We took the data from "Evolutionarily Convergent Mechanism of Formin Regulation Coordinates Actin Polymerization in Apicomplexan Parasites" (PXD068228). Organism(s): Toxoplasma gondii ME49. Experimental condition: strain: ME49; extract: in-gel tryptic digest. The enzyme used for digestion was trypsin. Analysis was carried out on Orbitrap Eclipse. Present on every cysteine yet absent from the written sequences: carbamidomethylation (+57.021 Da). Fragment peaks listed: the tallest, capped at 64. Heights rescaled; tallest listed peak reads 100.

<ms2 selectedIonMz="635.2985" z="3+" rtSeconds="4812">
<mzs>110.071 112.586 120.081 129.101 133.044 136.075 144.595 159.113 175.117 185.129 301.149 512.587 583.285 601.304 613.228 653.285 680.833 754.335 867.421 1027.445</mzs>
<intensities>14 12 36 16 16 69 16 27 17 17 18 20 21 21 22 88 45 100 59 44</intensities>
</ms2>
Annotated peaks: 175.117 y1, 653.285 y5, 754.335 y6, 867.421 y7, 1027.445 y8, 301.149 b3, 601.304 b7, 583.285 b7-H2O, 185.129 internal-AL, 120.081 immonium F, 133.044 immonium C(cam), 136.075 immonium Y
Putative peptide: TAQASAALYCLTGFCNR (confidence 90%)
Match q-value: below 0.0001
Protein match: Apical cap protein 1 (TGME49_311480, A0A125YRN8)
Precursor neutral mass: 1902.874 Da
Order taken from the database: T1-Q3, A4-A7, L8-Y9, G13-N16